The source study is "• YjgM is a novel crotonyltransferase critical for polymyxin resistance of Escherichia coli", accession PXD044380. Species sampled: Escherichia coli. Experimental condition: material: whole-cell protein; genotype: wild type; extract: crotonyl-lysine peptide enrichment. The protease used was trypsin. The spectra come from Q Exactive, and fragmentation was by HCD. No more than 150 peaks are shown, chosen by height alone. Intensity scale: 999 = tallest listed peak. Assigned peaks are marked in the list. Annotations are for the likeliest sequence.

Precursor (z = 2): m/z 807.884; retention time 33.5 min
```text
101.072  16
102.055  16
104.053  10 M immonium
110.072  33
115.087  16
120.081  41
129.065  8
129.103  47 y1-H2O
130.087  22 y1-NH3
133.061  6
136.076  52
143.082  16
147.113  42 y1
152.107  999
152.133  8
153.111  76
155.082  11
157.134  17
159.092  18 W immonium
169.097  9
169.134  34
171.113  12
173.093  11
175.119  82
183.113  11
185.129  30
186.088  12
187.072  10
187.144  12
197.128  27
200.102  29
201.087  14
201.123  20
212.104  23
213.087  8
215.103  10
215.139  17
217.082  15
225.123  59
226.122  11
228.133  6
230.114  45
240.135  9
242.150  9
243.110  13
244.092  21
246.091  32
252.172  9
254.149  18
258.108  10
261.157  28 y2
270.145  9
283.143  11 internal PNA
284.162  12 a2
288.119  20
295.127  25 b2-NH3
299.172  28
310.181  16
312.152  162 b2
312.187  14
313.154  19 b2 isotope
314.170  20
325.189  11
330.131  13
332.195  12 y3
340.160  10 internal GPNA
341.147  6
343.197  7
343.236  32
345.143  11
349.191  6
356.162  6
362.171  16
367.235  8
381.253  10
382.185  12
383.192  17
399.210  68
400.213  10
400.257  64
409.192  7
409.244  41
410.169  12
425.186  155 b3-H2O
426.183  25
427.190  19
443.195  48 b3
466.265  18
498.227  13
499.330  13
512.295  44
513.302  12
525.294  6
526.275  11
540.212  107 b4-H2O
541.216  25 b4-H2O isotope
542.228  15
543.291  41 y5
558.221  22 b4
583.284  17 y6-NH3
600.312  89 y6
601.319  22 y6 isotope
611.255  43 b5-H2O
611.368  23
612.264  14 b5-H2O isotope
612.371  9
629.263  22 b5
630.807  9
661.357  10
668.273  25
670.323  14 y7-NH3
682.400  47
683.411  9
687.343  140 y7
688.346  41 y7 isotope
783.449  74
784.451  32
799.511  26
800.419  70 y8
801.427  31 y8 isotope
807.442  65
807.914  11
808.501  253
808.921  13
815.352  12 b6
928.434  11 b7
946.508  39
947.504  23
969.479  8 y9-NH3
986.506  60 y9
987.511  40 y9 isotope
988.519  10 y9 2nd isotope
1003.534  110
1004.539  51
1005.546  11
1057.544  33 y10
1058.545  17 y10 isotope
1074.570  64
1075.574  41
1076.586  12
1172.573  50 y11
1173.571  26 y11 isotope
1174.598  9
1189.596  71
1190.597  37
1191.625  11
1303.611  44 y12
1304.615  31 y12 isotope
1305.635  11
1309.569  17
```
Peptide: DK(cr)MDAWLSGPNANK
Assignment confidence: 0.99
Modified residues: crotonylation on K2
Formula: C70H107N19O23S
Calculated monoisotopic mass: 1613.7508 Da
Share of listed intensity explained: 31%
Bonds covered: 11 of 13
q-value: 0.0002
Protein's organism: Escherichia coli
Observed mass: 1613.753 Da
Order not shown by the fragments: D1-K2, P10-N11